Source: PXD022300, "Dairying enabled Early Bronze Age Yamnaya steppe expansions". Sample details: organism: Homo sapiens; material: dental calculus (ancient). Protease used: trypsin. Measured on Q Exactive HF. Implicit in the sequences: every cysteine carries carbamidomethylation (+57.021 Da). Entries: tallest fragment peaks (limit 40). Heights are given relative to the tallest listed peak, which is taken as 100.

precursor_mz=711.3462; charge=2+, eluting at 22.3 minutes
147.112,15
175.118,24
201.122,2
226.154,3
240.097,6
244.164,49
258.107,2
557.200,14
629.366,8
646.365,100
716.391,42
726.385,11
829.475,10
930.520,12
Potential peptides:
- EQSM(+15.99)TISGGSALPK [highly likely]
Molecular formula: C58H100N16O23S | Calculated monoisotopic mass: 1420.6868 Da | Precursor error: -6.3 ppm | Intensity explained: 47% | Backbone bonds with an ion: 6 of 13 | Order not shown by the fragments: E1-Q2, S3-M4, S7-L12
Peak labels: 147.112 (y1), 244.164 (y2), 716.391 (y8), 829.475 (y9), 930.520 (y10), 258.107 (b2), 226.154 (y2-H2O), 240.097 (b2-H2O), 201.122 (internal IS)